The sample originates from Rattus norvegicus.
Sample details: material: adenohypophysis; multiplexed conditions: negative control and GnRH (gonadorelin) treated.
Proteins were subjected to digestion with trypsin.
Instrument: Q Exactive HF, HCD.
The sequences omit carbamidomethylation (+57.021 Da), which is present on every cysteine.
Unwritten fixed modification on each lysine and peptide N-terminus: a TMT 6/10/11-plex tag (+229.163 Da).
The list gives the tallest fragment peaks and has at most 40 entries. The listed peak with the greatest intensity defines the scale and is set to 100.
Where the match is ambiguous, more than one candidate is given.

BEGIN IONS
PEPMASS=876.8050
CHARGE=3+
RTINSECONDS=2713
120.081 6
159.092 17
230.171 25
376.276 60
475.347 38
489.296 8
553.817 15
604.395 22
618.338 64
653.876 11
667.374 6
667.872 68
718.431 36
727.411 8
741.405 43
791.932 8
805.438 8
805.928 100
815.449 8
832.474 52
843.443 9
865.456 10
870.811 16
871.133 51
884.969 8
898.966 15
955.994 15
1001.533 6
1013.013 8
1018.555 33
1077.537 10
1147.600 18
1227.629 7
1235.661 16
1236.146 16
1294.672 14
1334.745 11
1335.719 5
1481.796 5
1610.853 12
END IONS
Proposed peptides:
  FKNEEEVFEWNNEVK | firm, 99%
Mods: only the fixed ones
Molecular formula: C112[13C]12H185N24[15N]3O35
Calculated mass: 2627.3840 Da
Error: +3.5 ppm
Protein: Alpha-aminoadipic semialdehyde dehydrogenase (Aldh7a1, Q64057)
Residues: 438-452
Species: Rattus norvegicus
Observed mass: 2627.393 Da
Order not fixed by the main ion series: F1-E4
Interpreted peaks: 120.081 = F immonium, 159.092 = W immonium, 230.171 = whole tag, 376.276 = y1, 475.347 = y2, 489.296 = b4^2, 553.817 = b5^2, 604.395 = y3, 618.338 = b6^2, 667.872 = b7^2, 718.431 = y4, 741.405 = b8^2, 805.928 = b9^2, 815.449 = y5-NH3, 832.474 = y5, 870.811 = precursor-H2O^3, 871.133 = precursor-NH3^3, 898.966 = b10^2, 955.994 = b11^2, 1001.533 = y6-NH3, 1013.013 = b12^2, 1018.555 = y6, 1077.537 = b13^2, 1147.600 = y7, 1235.661 = b6, 1294.672 = y8, 1334.745 = b7, 1481.796 = b8, 1610.853 = b9